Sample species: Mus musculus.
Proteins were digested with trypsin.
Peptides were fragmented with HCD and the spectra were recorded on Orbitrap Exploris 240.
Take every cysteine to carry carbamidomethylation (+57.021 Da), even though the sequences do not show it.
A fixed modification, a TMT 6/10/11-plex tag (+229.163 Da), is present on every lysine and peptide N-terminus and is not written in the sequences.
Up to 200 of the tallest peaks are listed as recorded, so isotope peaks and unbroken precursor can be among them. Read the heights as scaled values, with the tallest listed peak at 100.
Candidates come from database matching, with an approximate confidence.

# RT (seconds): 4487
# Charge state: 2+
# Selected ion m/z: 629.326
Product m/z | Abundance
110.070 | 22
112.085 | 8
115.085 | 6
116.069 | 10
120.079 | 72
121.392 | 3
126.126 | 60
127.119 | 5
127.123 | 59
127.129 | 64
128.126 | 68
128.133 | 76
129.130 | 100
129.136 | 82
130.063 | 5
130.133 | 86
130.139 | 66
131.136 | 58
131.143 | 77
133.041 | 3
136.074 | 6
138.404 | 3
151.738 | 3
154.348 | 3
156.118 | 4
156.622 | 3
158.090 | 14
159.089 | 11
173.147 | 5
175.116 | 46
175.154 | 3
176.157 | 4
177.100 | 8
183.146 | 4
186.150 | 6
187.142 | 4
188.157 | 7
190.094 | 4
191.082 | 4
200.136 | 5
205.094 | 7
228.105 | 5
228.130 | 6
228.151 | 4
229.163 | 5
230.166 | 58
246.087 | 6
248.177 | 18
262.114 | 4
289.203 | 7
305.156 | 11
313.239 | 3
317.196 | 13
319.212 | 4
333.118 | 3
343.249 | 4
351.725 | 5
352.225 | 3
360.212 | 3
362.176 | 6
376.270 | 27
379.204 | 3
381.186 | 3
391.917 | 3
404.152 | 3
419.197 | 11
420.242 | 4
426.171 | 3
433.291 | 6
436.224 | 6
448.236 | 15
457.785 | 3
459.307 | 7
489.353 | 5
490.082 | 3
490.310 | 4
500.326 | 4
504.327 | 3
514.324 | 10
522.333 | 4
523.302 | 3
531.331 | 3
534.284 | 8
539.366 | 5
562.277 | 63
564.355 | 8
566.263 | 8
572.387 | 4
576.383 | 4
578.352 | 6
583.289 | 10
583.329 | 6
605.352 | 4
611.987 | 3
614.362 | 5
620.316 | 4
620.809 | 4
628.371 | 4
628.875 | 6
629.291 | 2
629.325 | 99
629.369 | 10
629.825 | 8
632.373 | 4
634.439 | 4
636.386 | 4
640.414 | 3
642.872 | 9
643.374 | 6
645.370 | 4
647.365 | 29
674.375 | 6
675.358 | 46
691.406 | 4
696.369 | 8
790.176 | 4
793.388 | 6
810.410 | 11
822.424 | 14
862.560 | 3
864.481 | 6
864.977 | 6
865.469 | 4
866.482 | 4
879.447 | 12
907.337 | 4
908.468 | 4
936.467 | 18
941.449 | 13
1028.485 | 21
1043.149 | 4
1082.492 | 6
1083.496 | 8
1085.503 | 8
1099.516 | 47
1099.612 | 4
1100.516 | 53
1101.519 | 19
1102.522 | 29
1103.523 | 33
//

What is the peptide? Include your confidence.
{"SMNIFGGFR": "high, 99%"}

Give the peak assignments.
175.116,y1
379.204,y3
436.224,y4
583.289,y5
696.369,y6
810.410,y7
941.449,y8
317.196,b1
448.236,b2
562.277,b3
675.358,b4
822.424,b5
879.447,b6
936.467,b7
158.090,y1-NH3
305.156,y2-NH3
362.176,y3-NH3
419.197,y4-NH3
566.263,y5-NH3
793.388,y7-NH3
289.203,a1
420.242,a2
534.284,a3
647.365,a4
908.468,a7
620.316,prec-H2O++
620.809,prec-NH3++
629.325,prec++
262.114,internal FGG
112.085,imm(R-NH3)
120.079,imm(F)
230.166,whole tag
126.126,reporter
127.119,reporter
127.123,reporter
127.129,reporter
128.126,reporter
128.133,reporter
129.130,reporter
129.136,reporter
130.133,reporter
130.139,reporter
131.136,reporter
131.143,reporter
629.825,prec++ isotope